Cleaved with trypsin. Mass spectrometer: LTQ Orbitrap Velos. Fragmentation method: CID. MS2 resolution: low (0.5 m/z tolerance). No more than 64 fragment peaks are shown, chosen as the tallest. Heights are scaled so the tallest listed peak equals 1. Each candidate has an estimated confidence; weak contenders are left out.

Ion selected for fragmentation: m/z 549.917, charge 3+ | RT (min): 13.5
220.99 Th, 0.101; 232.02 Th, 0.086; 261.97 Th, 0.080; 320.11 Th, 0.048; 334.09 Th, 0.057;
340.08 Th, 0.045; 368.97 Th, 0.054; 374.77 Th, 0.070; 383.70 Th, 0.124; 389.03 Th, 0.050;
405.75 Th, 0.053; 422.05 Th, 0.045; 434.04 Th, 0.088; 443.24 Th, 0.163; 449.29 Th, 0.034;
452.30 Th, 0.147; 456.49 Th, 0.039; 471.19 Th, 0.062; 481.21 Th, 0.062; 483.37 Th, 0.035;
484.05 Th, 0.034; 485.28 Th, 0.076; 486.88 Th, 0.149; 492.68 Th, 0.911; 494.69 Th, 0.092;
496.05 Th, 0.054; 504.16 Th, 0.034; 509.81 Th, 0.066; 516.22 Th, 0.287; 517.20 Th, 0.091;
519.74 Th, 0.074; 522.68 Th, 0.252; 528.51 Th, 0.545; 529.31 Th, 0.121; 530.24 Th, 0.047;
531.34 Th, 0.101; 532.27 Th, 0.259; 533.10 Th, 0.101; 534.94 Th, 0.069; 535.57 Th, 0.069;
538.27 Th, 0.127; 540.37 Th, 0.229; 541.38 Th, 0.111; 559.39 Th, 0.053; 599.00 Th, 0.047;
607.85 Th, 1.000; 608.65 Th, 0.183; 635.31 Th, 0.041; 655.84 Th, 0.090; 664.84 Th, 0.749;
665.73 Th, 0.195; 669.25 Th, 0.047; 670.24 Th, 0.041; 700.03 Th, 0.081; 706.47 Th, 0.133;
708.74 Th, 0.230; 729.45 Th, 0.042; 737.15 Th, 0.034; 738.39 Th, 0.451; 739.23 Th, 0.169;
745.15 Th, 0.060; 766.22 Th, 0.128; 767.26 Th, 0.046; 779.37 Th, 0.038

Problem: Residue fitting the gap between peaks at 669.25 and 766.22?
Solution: With a residue mass of 97.05, proline (P) matches the gap of 96.97.

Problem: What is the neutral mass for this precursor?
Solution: 1646.729 Da, i.e. (m/z − 1.00728) × 3.

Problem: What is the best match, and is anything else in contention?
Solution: TAM[+15.9949]NPVDHPHGGGEGR
ID confidence: confident, 99%
Could also be: none

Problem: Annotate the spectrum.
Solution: y12(2+) (607.85); y14(3+) (492.68); y13(2+) (664.84); y14(2+) (738.39); y6 (532.27); b14(2+) (708.74); y9(2+) (452.30); y8 (766.22); y8(2+) (383.70); b5 (531.34); y6 isotope (533.10); b4 (434.04); y2 (232.02); b14-18(2+) (700.03); y10(2+) (509.81); b3 (320.11); y7 (669.25); y8 isotope (767.26)

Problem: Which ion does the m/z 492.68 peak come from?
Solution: Identity of m/z 492.68: y14(3+) - the last 14 residues (MNPVDHPHGGGEGR), charge 3+.

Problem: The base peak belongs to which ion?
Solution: Identity of m/z 607.85: y12(2+) - the last 12 residues (PVDHPHGGGEGR), charge 2+.

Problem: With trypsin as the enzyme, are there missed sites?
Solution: No site was missed.

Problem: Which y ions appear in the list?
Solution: y2, y6, y7, y8, y9, y10, y12, y13 and y14.